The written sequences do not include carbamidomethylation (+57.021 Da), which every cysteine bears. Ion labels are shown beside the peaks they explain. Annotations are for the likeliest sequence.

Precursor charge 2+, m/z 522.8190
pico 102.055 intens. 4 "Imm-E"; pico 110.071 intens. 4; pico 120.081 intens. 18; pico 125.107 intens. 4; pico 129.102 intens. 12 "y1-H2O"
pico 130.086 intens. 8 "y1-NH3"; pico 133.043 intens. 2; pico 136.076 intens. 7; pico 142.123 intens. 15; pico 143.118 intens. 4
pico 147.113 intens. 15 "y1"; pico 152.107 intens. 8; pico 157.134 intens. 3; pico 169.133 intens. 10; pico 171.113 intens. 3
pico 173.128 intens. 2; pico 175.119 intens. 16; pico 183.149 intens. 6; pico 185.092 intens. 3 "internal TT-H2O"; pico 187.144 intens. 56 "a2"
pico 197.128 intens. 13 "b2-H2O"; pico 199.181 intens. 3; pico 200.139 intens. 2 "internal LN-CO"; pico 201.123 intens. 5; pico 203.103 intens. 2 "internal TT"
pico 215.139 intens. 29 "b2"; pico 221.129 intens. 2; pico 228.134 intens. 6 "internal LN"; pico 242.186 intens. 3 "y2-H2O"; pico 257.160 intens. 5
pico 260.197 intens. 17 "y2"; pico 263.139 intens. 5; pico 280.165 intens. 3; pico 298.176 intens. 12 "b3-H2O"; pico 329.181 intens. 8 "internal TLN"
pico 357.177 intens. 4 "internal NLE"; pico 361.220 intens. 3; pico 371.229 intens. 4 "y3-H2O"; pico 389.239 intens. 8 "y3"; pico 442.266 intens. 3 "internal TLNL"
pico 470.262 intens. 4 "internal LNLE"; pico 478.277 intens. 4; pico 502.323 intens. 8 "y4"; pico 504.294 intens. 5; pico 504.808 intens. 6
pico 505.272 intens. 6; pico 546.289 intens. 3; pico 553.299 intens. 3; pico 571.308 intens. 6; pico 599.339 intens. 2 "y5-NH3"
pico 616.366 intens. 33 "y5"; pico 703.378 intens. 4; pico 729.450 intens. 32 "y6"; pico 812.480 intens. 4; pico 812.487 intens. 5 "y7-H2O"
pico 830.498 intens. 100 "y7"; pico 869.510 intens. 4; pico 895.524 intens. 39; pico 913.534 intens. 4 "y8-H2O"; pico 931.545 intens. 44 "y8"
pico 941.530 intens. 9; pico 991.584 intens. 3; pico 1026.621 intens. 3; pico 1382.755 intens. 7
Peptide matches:
1. LTTLNLELK - 99%
Calculated mass: 1043.6227 Da; Intensity explained: 65%; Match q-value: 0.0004; Neutral mass: 1043.623 Da

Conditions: Organism: Nicotiana benthamiana. Sample conditions: material: leaf nuclear fractions and isolated Cajal bodies; extract: fluorescence-activated sorted nuclei and particles, crosslink reversed; method: label-free, Orbitrap Exploris 480, top20 HCD; pooled peak list. The sample was digested using trypsin. Multiply charged fragments may be listed at their singly charged m/z, since the data were charge-deconvoluted.